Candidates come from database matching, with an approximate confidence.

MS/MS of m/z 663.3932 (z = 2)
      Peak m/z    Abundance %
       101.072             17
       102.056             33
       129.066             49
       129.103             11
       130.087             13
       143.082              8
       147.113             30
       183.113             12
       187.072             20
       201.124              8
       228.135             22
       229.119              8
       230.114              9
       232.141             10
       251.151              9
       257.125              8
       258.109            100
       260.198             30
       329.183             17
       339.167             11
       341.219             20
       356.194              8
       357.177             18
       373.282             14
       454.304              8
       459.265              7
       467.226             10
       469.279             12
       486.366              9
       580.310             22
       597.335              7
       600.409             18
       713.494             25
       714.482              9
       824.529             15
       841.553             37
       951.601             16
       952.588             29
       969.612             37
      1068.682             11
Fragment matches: y1 (147.113), y2 (260.198), y3 (373.282), y4 (486.366), y5 (600.409), y6 (713.494), y7 (841.553), y8 (969.612), y9 (1068.682), b2 (129.066), b3 (258.109), b4 (357.177), y1-H2O (129.103), y1-NH3 (130.087), y7-NH3 (824.529), y8-NH3 (952.588), b4-H2O (339.167), b5-H2O (467.226), a2 (101.072), a3 (230.114), a4 (329.183), int. GE (187.072), int. EV-CO (201.124), int. VQ (228.135), int. EV (229.119), int. QQ (257.125), int. LNL (341.219), int. VQQ (356.194), int. LNLI (454.304), int. VQQL (469.279), imm E (102.056)
Shortlist: {"AGEVQQLNLIIK": "very high, 99%"}
PTMs: none | Chemical formula: C59H104N16O18 | Calculated mass: 1324.7715 Da | Error: +0.3 ppm | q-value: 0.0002 | Protein: Translation initiation factor IF-2 (infB, A0ABY3YYQ4) | Location: 810-821 | Species: Streptomyces rimosus | Precursor neutral mass: 1324.772 Da | Residues whose order the peaks leave open: A1-G2

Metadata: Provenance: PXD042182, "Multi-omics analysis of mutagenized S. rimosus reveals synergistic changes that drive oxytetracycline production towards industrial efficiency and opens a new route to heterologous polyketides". The sample analysed here came from Streptomyces rimosus subsp. rimosus. Digestion protease: trypsin. For these measurements the instrument was Q Exactive HF. Charge deconvolution was applied to those fragments whose charge was readable.